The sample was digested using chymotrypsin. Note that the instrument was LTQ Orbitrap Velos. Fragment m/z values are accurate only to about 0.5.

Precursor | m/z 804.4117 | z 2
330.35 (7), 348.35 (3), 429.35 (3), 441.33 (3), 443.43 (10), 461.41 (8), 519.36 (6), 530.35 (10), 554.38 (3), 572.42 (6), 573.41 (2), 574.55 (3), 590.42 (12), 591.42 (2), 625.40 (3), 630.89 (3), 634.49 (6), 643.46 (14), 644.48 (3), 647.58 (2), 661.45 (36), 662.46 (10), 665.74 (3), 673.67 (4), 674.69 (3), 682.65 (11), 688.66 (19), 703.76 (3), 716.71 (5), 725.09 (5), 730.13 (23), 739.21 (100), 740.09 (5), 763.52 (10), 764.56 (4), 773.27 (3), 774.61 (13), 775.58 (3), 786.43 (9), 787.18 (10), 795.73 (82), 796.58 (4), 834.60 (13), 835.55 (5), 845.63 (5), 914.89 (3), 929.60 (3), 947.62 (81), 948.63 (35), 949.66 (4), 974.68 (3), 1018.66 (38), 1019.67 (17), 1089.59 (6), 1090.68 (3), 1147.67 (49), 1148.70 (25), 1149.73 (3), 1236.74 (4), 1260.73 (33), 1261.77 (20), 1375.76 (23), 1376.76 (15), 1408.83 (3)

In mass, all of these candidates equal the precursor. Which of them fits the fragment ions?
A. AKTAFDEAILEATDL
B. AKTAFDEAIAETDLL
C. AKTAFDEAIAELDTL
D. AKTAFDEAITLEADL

AKTAFDEAIAELDTL, option C. Matching the b and y ions to the spectrum gives 17 for A, 19 for B, 23 for C and 13 for D.

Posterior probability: 99%
Assignments: y3-18 = 330.35; y3 = 348.35; y4-18 = 443.43; y4 = 461.41; b5 = 519.36; y5-18 = 572.42; y5 = 590.42; y5 M+1 = 591.42; b6 = 634.49; y6-18 = 643.46; y6-18 M+1 = 644.48; y6 = 661.45; y6 M+1 = 662.46; b13^2+ = 688.66; b14-18^2+ = 730.13; b14^2+ = 739.21; b7 = 763.52; b7 M+1 = 764.56; y7 = 774.61; y7 M+1 = 775.58; precursor-18^2+ = 795.73; b8 = 834.60; b8 M+1 = 835.55; y8 = 845.63; b9-18 = 929.60; b9 = 947.62; b9 M+1 = 948.63; y9 = 974.68; b10 = 1018.66; b10 M+1 = 1019.67; y10 = 1089.59; y10 M+1 = 1090.68; b11 = 1147.67; b11 M+1 = 1148.70; y11 = 1236.74; b12 = 1260.73; b12 M+1 = 1261.77; b13 = 1375.76; b13 M+1 = 1376.76; y13 = 1408.83